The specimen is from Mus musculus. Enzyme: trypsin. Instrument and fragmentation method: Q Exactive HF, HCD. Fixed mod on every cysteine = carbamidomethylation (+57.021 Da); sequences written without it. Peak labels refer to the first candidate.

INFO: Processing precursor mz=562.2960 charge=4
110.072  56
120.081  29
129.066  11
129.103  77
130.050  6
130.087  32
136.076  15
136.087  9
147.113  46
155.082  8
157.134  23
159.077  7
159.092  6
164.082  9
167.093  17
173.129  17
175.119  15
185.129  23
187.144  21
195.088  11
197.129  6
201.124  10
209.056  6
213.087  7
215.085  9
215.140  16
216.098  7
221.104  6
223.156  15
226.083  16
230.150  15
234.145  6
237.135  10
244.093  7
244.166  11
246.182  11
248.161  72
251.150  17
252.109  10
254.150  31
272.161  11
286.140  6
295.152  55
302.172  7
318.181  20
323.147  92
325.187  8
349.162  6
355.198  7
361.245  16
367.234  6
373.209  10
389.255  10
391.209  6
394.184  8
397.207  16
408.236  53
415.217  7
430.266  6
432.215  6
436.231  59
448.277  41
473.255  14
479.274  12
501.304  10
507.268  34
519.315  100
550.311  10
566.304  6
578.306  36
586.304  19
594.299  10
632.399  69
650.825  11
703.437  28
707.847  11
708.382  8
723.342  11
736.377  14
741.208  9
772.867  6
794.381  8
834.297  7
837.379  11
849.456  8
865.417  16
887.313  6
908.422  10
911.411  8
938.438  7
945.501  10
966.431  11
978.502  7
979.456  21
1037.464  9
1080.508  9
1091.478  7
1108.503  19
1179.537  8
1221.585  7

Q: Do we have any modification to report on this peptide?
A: No, nothing to report.

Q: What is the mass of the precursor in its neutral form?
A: 2245.155 Da, i.e. (m/z − 1.00728) × 4.

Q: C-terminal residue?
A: Lysine [K].

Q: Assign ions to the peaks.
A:
147.113 → y(1) +K
248.161 → y(2) +T
361.245 → y(3) +I
448.277 → y(4) +S
519.315 → y(5) +A
632.399 → y(6) +I
703.437 → y(7) +A
129.066 → b(2) +AG
323.147 → b(4) +GH
436.231 → b(5) +I
507.268 → b(6) +A
578.306 → b(7) +A
945.501 → b(10) +PRN
473.255 → b(10)^2
586.304 → b(12)^2 +PE
391.209 → b(12)^3
650.825 → b(13)^2 +E
707.847 → b(14)^2 +N
129.103 → y(1)-H2O
130.087 → y(1)-NH3
230.150 → y(2)-H2O
430.266 → y(4)-H2O
501.304 → y(5)-H2O
594.299 → y(11)-NH3^2
295.152 → a(4)
408.236 → a(5)
479.274 → a(6)
550.311 → a(7)
157.134 → int(IA-CO)
159.077 → int(AS)
167.093 → int(GH-CO)
173.129 → int(SI-CO)
185.129 → int(IA)
187.144 → int(IT-CO)
195.088 → int(GH)
197.129 → int(IT-H2O)
201.124 → int(SI)
215.140 → int(IT)
216.098 → int(EN-CO)
223.156 → int(HI-CO)
226.083 → int(EN-H2O)
244.093 → int(EN)
251.150 → int(HI)
252.109 → int(GGH)
254.150 → int(IAS-H2O)
272.161 → int(IAS)
302.172 → int(SIT)
373.209 → int(ASIT)
723.342 → int(PRNPEE)
110.072 → immonium H

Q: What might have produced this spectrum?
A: AGGHIAAPRNPEENEAIASITK
Est. probability: 99%
Not ruled out: none in contention

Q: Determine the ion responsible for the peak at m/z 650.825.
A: Peak at m/z 650.825, assigned b(13)^2: the first 13 residues (AGGHIAAPRNPEE), charge 2+.